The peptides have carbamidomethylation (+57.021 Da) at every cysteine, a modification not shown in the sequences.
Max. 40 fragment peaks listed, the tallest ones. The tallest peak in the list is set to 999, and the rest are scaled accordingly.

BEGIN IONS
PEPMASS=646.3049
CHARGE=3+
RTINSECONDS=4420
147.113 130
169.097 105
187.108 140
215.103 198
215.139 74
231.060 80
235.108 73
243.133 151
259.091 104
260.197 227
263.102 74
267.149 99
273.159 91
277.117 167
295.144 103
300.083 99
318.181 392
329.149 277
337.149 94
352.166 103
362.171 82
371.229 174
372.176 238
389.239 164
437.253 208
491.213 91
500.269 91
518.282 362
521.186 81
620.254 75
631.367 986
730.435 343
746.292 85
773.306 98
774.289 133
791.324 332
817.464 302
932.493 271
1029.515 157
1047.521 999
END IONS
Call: VDFEENGVDDSVLEELK
Confidence in the match: 99%
Mods: none
Formula: C83H129N19O34
Calculated monoisotopic mass: 1935.8949 Da
Precursor mass error: -1.1 ppm
Matched intensity: 79%
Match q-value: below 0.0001
Source protein: Transcription initiation factor IIA large subunit (SMACR_05746, A0A8S8ZQN5)
Residues: 23-39
Taxon: Sordaria macrospora
Measured neutral mass: 1935.893 Da
Peaks accounted for: y1+ (147.113); y2+ (260.197); y3+ (389.239); y4+ (518.282); y5+ (631.367); y6+ (730.435); y7+ (817.464); y8+ (932.493); y9+ (1047.521); b2+ (215.103); b3+ (362.171); b4+ (491.213); b5+ (620.254); b7+ (791.324); y3-H2O+ (371.229); y4-H2O+ (500.269); y9-H2O+ (1029.515); b7-H2O+ (773.306); b7-NH3+ (774.289); a2+ (187.108); LE-CO internal (215.139); DD internal (231.060); DF-CO internal (235.108); LE internal (243.133); EE internal (259.091); DF internal (263.102); FE internal (277.117); LEE internal (372.176); DFEE internal (521.186)

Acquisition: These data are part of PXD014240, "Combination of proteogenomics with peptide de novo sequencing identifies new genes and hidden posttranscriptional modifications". The sample is from Sordaria macrospora. Protease: trypsin.